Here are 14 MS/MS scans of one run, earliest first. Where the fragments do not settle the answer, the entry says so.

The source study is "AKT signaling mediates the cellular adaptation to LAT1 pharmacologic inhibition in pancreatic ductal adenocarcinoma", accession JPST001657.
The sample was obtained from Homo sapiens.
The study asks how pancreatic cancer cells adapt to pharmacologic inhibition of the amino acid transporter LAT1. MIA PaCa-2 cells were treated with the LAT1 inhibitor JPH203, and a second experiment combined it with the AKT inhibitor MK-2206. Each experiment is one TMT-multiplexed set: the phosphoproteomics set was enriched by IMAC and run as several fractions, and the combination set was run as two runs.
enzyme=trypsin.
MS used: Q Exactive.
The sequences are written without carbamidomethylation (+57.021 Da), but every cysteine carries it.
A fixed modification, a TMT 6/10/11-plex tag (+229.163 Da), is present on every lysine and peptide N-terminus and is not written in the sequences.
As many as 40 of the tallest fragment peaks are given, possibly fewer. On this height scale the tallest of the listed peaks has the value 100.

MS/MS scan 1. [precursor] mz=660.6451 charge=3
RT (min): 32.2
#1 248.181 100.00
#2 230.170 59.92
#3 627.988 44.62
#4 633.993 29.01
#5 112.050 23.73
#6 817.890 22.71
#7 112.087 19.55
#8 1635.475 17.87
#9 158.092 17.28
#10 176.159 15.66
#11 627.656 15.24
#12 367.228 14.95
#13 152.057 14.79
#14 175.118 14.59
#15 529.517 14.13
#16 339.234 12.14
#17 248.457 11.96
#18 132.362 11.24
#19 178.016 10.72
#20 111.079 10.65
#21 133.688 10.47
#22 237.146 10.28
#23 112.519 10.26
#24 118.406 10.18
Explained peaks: no assignments
Proposed peptides: unknown
Measured neutral mass: 1978.913 Da

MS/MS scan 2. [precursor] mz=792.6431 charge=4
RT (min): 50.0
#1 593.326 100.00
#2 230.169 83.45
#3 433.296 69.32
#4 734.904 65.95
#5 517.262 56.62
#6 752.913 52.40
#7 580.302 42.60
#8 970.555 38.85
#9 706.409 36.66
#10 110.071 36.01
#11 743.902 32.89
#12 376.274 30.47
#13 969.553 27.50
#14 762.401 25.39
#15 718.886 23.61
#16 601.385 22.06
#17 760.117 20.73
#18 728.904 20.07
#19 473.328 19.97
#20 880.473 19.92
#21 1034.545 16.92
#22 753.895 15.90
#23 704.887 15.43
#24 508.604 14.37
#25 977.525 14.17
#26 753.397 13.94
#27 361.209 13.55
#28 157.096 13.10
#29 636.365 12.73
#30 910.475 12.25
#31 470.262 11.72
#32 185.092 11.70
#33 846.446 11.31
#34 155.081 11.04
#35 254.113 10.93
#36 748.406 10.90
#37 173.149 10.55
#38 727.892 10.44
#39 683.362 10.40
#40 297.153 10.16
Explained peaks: 376.274 = y(1), 433.296 = y(2), 593.326 = y(3), 706.409 = y(4), 880.473 = y(6), 977.525 = y(7), 1034.545 = y(8), 580.302 = b(4)-H3PO4, 718.886 = b(11)-H3PO4++, 762.401 = b(12)-H3PO4++, 846.446 = b(14)-H3PO4++, 910.475 = b(15)-H3PO4++, 155.081 = internal GP, 157.096 = internal SP-CO, 185.092 = internal SP, 297.153 = internal PAQ, 110.071 = imm. H, 230.169 = whole tag
Proposed peptides:
#1 GSHS[+79.9663]PQRPQLHSPAQSEGPSSLCGK (70%)
#2 GS[+79.9663]HSPQRPQLHSPAQSEGPSSLCGK (20%)
#3 GSHSPQRPQLHS[+79.9663]PAQSEGPSSLCGK (5%)
Protein match: Zinc finger and BTB domain-containing protein 48 (ZBTB48, P10074)
Location: 168-192
Protein's organism: Homo sapiens
Measured neutral mass: 3166.543 Da

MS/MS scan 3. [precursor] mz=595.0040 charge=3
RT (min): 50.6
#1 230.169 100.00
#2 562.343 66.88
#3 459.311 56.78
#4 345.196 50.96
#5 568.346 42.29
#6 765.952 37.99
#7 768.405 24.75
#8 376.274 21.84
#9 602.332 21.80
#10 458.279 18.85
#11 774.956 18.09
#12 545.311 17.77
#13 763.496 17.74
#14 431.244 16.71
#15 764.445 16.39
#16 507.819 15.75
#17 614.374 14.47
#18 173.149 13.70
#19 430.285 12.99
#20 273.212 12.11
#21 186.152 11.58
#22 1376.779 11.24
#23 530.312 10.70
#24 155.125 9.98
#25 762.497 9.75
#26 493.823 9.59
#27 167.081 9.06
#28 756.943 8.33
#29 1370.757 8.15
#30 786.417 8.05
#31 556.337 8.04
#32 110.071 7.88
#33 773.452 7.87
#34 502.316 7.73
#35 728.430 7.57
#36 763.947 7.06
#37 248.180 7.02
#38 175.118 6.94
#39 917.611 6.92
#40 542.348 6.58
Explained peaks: 376.274 = y(1), 917.611 = y(4), 459.311 = y(4)++, 345.196 = b(1), 458.279 = b(2), 545.311 = b(3), 602.332 = b(4), 493.823 = y(5)-H3PO4++, 542.348 = y(6)-H3PO4++, 614.374 = y(8)-H3PO4++, 768.405 = b(6)-H3PO4, 430.285 = a(2), 562.343 = parent-H3PO4+++, 230.169 = whole tag
Proposed peptides:
#1 DISGPS[+79.9663]PSKK (99%)
Chemical formula: C67[13C]12H135N15[15N]3O25P
Matched intensity: 56%
Bonds covered: 6 of 9
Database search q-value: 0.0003
Protein match: Methylthioribulose-1-phosphate dehydratase (APIP, Q96GX9)
Location: 82-91
Protein's organism: Homo sapiens
Measured neutral mass: 1781.990 Da

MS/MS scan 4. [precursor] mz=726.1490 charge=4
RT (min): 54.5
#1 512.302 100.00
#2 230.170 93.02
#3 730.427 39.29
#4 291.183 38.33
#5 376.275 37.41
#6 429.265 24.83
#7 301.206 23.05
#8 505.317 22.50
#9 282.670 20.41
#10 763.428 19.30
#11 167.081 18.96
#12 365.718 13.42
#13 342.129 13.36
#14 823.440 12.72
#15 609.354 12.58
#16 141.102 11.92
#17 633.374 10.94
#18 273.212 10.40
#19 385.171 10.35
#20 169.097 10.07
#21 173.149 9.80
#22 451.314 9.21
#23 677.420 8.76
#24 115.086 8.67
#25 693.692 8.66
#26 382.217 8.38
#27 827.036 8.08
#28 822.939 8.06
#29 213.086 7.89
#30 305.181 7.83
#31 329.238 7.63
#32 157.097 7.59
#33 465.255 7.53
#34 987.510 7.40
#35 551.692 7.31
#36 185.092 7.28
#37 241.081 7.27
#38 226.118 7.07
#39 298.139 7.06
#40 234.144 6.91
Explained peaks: no assignments
Proposed peptides: no peptide assigned
Measured neutral mass: 2900.567 Da

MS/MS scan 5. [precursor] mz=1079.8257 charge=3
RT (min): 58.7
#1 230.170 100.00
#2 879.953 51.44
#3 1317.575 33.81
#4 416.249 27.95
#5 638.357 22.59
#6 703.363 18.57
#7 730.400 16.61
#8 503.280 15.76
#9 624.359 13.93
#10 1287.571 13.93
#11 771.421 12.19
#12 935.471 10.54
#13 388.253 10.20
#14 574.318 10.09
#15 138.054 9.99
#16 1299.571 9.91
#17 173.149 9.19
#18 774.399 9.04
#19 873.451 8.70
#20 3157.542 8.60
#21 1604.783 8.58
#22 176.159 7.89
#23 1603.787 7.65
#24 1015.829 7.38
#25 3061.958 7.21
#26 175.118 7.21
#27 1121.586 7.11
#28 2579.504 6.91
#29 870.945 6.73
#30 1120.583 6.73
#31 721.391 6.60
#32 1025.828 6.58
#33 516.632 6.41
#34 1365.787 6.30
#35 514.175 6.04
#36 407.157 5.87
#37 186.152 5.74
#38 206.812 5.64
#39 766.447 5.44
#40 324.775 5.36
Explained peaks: 175.118 = y(1), 416.249 = b(1), 503.280 = b(2), 574.318 = b(3), 703.363 = b(4), 774.399 = b(5), 638.357 = b(8)++, 730.400 = b(10)++, 879.953 = b(13)++, 721.391 = b(10)-H2O++, 870.945 = b(13)-H2O++, 388.253 = a(1), 230.170 = whole tag
Proposed peptides:
#1 WSAEASGKPSPSDPGS[+79.9663]GTATMM[+15.9949]NSSSR (15%)
#2 WSAEASGKPSPSDPGS[+79.9663]GTATM[+15.9949]MNSSSR (15%)
#3 WSAEASGKPSPSDPGSGTATM[+15.9949]MNS[+79.9663]SSR (15%)
#4 WSAEASGKPSPSDPGSGTAT[+79.9663]M[+15.9949]MNSSSR (10%)
Measured neutral mass: 3236.455 Da

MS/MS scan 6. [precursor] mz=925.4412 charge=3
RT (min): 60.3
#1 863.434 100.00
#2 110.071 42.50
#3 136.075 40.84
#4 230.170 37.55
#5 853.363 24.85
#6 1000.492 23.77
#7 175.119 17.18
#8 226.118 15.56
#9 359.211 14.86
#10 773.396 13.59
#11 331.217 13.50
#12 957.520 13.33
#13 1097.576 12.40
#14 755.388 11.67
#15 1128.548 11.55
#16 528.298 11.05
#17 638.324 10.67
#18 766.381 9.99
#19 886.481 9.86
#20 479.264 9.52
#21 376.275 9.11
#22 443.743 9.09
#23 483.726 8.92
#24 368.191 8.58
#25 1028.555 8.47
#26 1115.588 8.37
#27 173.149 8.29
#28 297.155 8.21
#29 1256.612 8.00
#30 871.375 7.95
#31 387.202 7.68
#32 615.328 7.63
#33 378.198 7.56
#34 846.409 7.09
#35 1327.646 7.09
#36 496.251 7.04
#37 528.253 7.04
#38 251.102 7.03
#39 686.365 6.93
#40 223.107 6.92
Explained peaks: 175.119 = y(1), 496.251 = y(4), 638.324 = y(6), 766.381 = y(7), 863.434 = y(8), 1000.492 = y(9), 1128.548 = y(10), 1256.612 = y(11), 1327.646 = y(12), 331.217 = b(1), 871.375 = b(6), 846.409 = y(8)-NH3, 528.298 = b(3)-H3PO4, 615.328 = b(4)-H3PO4, 686.365 = b(5)-H3PO4, 773.396 = b(6)-H3PO4, 853.363 = b(6)-H2O, 886.481 = b(7)-H3PO4, 957.520 = b(8)-H3PO4, 1028.555 = b(9)-H3PO4, 1115.588 = b(10)-H3PO4, 223.107 = internal SY-CO, 226.118 = internal PQ, 251.102 = internal SY, 297.155 = internal PQA, 368.191 = internal PQAA, 110.071 = imm. H, 136.075 = imm. Y, 230.170 = whole tag
Proposed peptides:
#1 TQS[+79.9663]SASLAASYAAQQHPQAAASYR (70%)
#2 TQSS[+79.9663]ASLAASYAAQQHPQAAASYR (25%)
Protein match: RNA-binding protein 14 (RBM14, Q96PK6)
Location: 518-541
Protein's organism: Homo sapiens
Measured neutral mass: 2773.302 Da

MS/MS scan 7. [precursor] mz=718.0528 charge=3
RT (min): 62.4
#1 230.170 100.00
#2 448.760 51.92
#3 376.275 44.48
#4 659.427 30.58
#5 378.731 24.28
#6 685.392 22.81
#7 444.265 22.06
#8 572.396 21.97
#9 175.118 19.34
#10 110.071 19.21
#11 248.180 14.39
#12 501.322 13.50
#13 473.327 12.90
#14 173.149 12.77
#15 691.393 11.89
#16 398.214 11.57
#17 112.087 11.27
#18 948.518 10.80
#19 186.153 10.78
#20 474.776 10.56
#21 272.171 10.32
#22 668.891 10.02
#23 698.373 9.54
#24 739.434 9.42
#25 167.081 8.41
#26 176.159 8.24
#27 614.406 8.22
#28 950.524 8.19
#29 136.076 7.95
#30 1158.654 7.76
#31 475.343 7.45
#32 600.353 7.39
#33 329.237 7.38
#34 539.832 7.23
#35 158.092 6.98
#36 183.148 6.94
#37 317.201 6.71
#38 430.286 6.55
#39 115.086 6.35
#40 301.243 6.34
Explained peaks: 376.275 = y(1), 475.343 = y(2), 572.396 = y(3), 659.427 = y(4), 948.518 = y(7), 1158.654 = y(9), 329.237 = b(1), 444.265 = b(2), 600.353 = b(4), 378.731 = b(5)++, 739.434 = b(5)-NH3, 448.760 = b(7)-H3PO4++, 698.373 = b(12)-H3PO4++, 301.243 = a(1), 685.392 = parent-H3PO4+++, 112.087 = imm. R-NH3, 230.170 = whole tag
Proposed peptides:
#1 VDVGRAS[+79.9663]PLSSDSPVK (99%)
Chemical formula: C84[13C]8H157N22[15N]2O32P
Matched intensity: 62%
Bonds covered: 10 of 15
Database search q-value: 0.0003
Protein match: C2 domain-containing protein 2 (C2CD2, Q9Y426)
Location: 429-444
Protein's organism: Homo sapiens
Measured neutral mass: 2151.137 Da

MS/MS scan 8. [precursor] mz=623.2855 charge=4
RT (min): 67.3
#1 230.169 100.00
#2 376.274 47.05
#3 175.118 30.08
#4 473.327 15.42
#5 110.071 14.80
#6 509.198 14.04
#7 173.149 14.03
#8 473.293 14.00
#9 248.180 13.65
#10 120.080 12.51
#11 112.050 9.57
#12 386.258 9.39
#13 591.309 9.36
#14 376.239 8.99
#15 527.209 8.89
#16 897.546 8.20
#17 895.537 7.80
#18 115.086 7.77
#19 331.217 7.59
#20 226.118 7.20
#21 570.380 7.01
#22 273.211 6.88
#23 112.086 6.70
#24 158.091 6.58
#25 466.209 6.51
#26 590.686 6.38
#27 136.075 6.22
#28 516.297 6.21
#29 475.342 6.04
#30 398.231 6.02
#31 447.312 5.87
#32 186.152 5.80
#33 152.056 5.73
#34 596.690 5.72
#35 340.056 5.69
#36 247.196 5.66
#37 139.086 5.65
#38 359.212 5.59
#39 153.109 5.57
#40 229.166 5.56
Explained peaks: no assignments
Proposed peptides: none found
Measured neutral mass: 2489.113 Da

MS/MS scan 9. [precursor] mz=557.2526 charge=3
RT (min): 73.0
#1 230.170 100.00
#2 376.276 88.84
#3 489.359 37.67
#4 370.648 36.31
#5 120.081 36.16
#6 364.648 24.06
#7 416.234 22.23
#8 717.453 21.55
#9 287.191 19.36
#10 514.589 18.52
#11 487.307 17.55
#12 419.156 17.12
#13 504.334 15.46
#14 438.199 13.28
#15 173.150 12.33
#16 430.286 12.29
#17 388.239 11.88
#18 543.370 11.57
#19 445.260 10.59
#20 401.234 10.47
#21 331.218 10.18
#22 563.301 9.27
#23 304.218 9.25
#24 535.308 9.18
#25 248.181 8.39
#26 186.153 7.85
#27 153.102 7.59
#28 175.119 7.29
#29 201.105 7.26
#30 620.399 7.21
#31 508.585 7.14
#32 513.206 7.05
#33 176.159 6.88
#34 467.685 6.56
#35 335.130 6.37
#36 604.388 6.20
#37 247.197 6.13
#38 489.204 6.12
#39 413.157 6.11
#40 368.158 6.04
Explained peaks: no assignments
Proposed peptides: unidentified
Measured neutral mass: 1668.736 Da

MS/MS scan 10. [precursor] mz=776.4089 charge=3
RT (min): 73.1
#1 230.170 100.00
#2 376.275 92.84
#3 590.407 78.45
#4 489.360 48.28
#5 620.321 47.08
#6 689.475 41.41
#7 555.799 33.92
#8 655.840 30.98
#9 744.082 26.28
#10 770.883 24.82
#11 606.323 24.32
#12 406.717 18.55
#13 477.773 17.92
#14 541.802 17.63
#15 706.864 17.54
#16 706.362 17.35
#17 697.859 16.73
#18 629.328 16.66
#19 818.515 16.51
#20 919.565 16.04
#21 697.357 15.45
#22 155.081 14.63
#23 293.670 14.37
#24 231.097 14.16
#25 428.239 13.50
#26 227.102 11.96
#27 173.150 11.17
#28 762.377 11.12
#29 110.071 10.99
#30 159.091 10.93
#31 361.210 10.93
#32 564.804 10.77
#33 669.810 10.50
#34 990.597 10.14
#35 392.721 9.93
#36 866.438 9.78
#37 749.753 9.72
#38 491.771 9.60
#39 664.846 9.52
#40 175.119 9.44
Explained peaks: 376.275 = y(1), 489.360 = y(2), 590.407 = y(3), 689.475 = y(4), 818.515 = y(5), 919.565 = y(6), 990.597 = y(7), 361.210 = b(1), 293.670 = b(3)-H3PO4++, 406.717 = b(5)-H3PO4++, 491.771 = b(7)-H3PO4++, 555.799 = b(8)-H3PO4++, 620.321 = b(9)-H3PO4++, 655.840 = b(10)-H3PO4++, 706.362 = b(11)-H3PO4++, 770.883 = b(12)-H3PO4++, 227.102 = internal PE, 231.097 = internal TE, 230.170 = whole tag, 706.864 = b(11)-H3PO4++ isotope
Proposed peptides:
#1 MS[+79.9663]RPEAVQEATEVTLK (99%)
Chemical formula: C91[13C]8H170N23[15N]2O34PS
Matched intensity: 70%
Bonds covered: 8 of 15
Protein match: Protein AHNAK2 (AHNAK2, Q8IVF2)
Location: 101-116
Protein's organism: Homo sapiens
Measured neutral mass: 2326.205 Da

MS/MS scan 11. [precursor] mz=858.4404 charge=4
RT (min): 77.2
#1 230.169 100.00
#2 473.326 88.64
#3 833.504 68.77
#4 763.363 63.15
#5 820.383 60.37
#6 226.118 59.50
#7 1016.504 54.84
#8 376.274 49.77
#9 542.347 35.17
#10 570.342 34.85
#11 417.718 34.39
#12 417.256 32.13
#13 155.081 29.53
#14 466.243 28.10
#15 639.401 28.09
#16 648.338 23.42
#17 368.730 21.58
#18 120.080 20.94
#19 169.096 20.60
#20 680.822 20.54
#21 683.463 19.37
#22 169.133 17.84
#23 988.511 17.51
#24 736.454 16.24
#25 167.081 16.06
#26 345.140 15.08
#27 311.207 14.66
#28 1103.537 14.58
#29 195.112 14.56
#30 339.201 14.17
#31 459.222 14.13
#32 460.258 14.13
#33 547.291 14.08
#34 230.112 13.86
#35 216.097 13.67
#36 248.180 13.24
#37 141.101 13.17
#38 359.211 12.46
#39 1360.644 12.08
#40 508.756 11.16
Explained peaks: no assignments
Proposed peptides: unknown
Measured neutral mass: 3429.732 Da

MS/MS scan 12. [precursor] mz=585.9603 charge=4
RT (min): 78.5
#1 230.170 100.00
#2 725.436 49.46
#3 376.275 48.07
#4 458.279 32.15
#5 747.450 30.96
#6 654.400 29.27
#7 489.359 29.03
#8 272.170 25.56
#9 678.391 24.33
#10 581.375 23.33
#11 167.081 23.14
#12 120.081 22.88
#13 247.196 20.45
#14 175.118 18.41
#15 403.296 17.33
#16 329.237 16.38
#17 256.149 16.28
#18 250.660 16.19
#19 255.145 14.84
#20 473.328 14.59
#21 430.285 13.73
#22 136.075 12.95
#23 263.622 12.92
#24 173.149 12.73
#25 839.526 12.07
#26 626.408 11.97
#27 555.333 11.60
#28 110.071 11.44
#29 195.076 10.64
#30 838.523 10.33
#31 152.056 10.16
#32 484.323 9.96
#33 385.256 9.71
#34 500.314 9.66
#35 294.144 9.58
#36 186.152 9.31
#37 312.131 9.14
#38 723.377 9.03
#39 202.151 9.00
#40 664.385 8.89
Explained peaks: no assignments
Proposed peptides: none found
Measured neutral mass: 2339.812 Da

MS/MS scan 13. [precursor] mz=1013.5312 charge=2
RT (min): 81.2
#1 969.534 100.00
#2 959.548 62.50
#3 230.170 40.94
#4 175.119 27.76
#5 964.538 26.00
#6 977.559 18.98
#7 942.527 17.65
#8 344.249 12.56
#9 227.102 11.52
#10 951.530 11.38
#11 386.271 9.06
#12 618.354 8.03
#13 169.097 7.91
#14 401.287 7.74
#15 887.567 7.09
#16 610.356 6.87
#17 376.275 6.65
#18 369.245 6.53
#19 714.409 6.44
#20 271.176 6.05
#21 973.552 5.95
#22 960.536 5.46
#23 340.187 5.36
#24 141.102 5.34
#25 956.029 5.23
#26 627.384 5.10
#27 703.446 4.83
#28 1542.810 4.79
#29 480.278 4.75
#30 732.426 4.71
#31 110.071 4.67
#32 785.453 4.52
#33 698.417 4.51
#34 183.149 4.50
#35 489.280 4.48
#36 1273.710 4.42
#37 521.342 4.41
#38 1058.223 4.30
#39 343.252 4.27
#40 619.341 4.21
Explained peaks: no assignments
Proposed peptides: not identified
Measured neutral mass: 2025.048 Da

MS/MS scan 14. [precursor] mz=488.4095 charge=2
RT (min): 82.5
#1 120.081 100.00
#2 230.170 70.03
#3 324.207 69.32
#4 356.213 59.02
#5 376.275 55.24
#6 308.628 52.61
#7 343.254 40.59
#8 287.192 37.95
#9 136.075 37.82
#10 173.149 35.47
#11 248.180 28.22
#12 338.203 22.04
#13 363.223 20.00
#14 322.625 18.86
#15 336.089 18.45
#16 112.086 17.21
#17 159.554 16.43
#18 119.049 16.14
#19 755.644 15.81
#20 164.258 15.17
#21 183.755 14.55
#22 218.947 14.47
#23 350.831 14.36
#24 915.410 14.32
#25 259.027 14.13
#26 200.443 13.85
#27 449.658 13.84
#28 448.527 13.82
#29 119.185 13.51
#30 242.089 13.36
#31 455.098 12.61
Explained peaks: no assignments
Proposed peptides: unknown
Measured neutral mass: 974.804 Da